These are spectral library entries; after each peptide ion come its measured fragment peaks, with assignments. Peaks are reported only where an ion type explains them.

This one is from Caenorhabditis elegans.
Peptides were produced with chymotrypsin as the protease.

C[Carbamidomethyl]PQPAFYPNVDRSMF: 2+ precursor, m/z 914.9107
ion 226.119: 11 [internal-PQ]
ion 230.096: 10 [a2]
ion 240.080: 17 [b2-H2O]
ion 258.091: 9 [b2]
ion 311.172: 11 [internal-PNV]
ion 316.167: 13 [internal-PAF]
ion 369.123: 14 [b3-NH3]
ion 386.150: 55 [b3]
ion 540.262: 34 [y4]
ion 965.451: 63 [y8]
ion 1128.511: 36 [y9]
ion 1275.586: 18 [y10]
ion 1346.614: 12 [y11]
ion 1443.674: 100 [y12]
ion 1554.717: 14 [y13-NH3]
Estimated confidence: near certain

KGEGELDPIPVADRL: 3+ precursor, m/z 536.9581
ion 143.118: 7 [internal-VA-CO]
ion 169.134: 11 [internal-PV-CO]
ion 171.113: 3 [internal-VA]
ion 183.149: 5 [internal-PI-CO]
ion 185.092: 2 [internal-DP-CO]
ion 186.124: 2 [b2]
ion 187.071: 2 [internal-GE]
ion 197.129: 5 [internal-PV]
ion 211.144: 1 [internal-PI]
ion 213.087: 1 [internal-DP]
ion 229.118: 1 [internal-LD]
ion 271.177: 2 [y2-NH3]
ion 288.203: 8 [y2]
ion 315.167: 1 [b3]
ion 365.176: 1 [b7++]
ion 383.193: 1 [internal-PVAD]
ion 386.204: 1 [y3-NH3]
ion 403.230: 1 [y3]
ion 413.702: 2 [b8++]
ion 474.268: 23 [y4]
ion 483.220: 1 [b5-H2O]
ion 501.230: 6 [b5]
ion 539.294: 3 [internal-PVADR]
ion 573.336: 17 [y5]
ion 586.321: 2 [a6]
ion 596.304: 2 [b6-H2O]
ion 614.315: 13 [b6]
ion 652.378: 1 [y6-H2O]
ion 653.364: 4 [y6-NH3]
ion 670.389: 100 [y6]
ion 711.331: 13 [b7-H2O]
ion 729.342: 56 [b7]
ion 808.381: 1 [b8-H2O]
ion 826.394: 11 [b8]
ion 911.482: 4 [a9]
ion 939.478: 10 [b9]
Estimated confidence: near certain

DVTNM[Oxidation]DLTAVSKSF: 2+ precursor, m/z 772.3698
ion 143.118: 9 [internal-AV-CO]
ion 166.086: 10 [y1]
ion 171.113: 15 [internal-AV]
ion 187.108: 100 [a2]
ion 201.124: 9 [internal-VT]
ion 215.103: 29 [b2]
ion 216.134: 98 [internal-SK]
ion 229.118: 14 [internal-DL]
ion 253.119: 11 [y2]
ion 262.085: 12 [internal-NM[Oxidation]]
ion 298.139: 11 [b3-H2O]
ion 303.167: 12 [internal-SKS]
ion 315.203: 8 [internal-VSK]
ion 316.150: 11 [b3]
ion 330.166: 8 [internal-DLT]
ion 377.114: 16 [internal-NM[Oxidation]D]
ion 381.213: 30 [y3]
ion 412.183: 9 [b4-H2O]
ion 468.246: 58 [y4]
ion 478.161: 15 [internal-TNM[Oxidation]D]
ion 567.312: 16 [y5]
ion 638.351: 24 [y6]
ion 675.229: 9 [b6-NH3]
ion 739.398: 19 [y7]
ion 852.483: 14 [y8]
ion 967.517: 14 [y9]
Estimated confidence: near certain

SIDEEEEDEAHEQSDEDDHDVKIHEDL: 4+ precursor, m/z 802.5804
ion 173.129: 100 [a2]
ion 201.124: 19 [b2]
ion 209.104: 2 [internal-AH]
ion 217.082: 19 [internal-DE-CO]
ion 227.067: 3 [internal-DE-H2O]
ion 229.119: 3 [y2-H2O]
ion 231.098: 4 [internal-EE-CO]
ion 239.114: 2 [internal-HE-CO]
ion 241.082: 7 [internal-EE-H2O]
ion 245.077: 31 [internal-DE]
ion 249.099: 3 [internal-HE-H2O]
ion 251.151: 3 [internal-IH]
ion 253.094: 4 [internal-DH]
ion 259.093: 8 [internal-EE]
ion 267.109: 12 [internal-HE]
ion 316.151: 9 [b3]
ion 338.146: 3 [internal-EAH]
ion 356.109: 6 [internal-DEE-H2O]
ion 358.161: 2 [y3-H2O]
ion 368.121: 2 [internal-DDH]
ion 370.125: 3 [internal-EEE-H2O]
ion 374.120: 12 [internal-DEE]
ion 376.172: 2 [y3]
ion 380.194: 2 [internal-IHE]
ion 382.136: 5 [internal-HED]
ion 388.136: 2 [internal-EEE]
ion 467.189: 2 [internal-EAHE]
ion 495.220: 4 [y4-H2O]
ion 503.163: 6 [internal-DEEE]
ion 513.231: 24 [y4]
ion 626.314: 7 [y5]
ion 853.476: 8 [y7]
ion 968.503: 8 [y8]
ion 1003.065: 3 [y25+++]
ion 1105.563: 13 [y9]
ion 1220.590: 6 [y10]
ion 1335.610: 3 [y11]
ion 1446.650: 2 [y12-H2O]
ion 1464.657: 5 [y12]
ion 1666.715: 6 [y14]
ion 1923.819: 5 [y16]
ion 2042.862: 2 [y17-H2O]
ion 2060.875: 10 [y17]
ion 2131.905: 5 [y18]
ion 2260.938: 3 [y19]
ion 2375.969: 5 [y20]
ion 2487.006: 5 [y21-H2O]
ion 2505.019: 5 [y21]
ion 2990.167: 3 [y25-NH3]
Estimated confidence: near certain

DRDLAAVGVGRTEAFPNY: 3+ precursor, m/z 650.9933
ion 182.081: 6 [y1]
ion 184.108: 3 [internal-PN-CO]
ion 212.103: 18 [internal-PN]
ion 255.109: 3 [b2-NH3]
ion 272.136: 2 [b2]
ion 279.098: 4 [y2-NH3]
ion 296.125: 5 [y2]
ion 370.136: 3 [b3-NH3]
ion 376.151: 13 [y3-NH3]
ion 387.163: 5 [b3]
ion 393.178: 18 [y3]
ion 483.221: 1 [b4-NH3]
ion 540.246: 1 [y4]
ion 554.258: 1 [b5-NH3]
ion 571.285: 3 [b5]
ion 625.295: 1 [b6-NH3]
ion 642.321: 10 [b6]
ion 713.394: 2 [a7]
ion 741.391: 5 [b7]
ion 798.412: 6 [b8]
ion 869.484: 1 [a9]
ion 897.480: 3 [b9]
ion 954.509: 1 [b10]
ion 1054.496: 2 [y9]
ion 1093.577: 1 [b11-NH3]
ion 1110.604: 3 [b11]
ion 1183.656: 2 [a12]
ion 1193.557: 1 [y11-NH3]
ion 1210.585: 2 [y11]
ion 1211.655: 2 [b12]
ion 1312.700: 8 [a13]
ion 1322.686: 1 [b13-H2O]
ion 1323.664: 1 [b13-NH3]
ion 1340.694: 33 [b13]
ion 1383.737: 15 [a14]
ion 1393.721: 1 [b14-H2O]
ion 1394.699: 2 [b14-NH3]
ion 1411.733: 46 [b14]
ion 1530.804: 100 [a15]
ion 1558.799: 59 [b15]
ion 1741.902: 8 [a17]
ion 1752.873: 2 [b17-NH3]
ion 1769.893: 15 [b17]
Estimated confidence: near certain

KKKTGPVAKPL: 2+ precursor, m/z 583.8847
ion 200.140: 7 [internal-AK]
ion 226.155: 2 [internal-KP]
ion 229.155: 100 [y2]
ion 240.171: 2 [b2-NH3]
ion 254.150: 2 [internal-GPV]
ion 256.130: 1 [internal-TGP]
ion 257.198: 9 [b2]
ion 268.166: 2 [internal-PVA]
ion 297.193: 2 [internal-AKP]
ion 325.188: 5 [internal-GPVA]
ion 355.198: 3 [internal-TGPV]
ion 357.250: 5 [y3]
ion 385.293: 4 [b3]
ion 415.268: 1 [internal-KKTG]
ion 428.288: 1 [y4]
ion 486.341: 2 [b4]
ion 543.362: 3 [b5]
ion 624.409: 1 [y6]
ion 681.430: 2 [y7]
ion 711.489: 3 [a7]
ion 721.474: 1 [b7-H2O]
ion 739.483: 8 [b7]
ion 782.478: 2 [y8]
ion 782.526: 1 [a8]
ion 810.520: 25 [b8]
ion 910.574: 9 [y9]
ion 920.604: 2 [b9-H2O]
ion 921.592: 1 [b9-NH3]
ion 938.616: 43 [b9]
ion 1035.670: 4 [b10]
ion 1038.669: 2 [y10]
Estimated confidence: near certain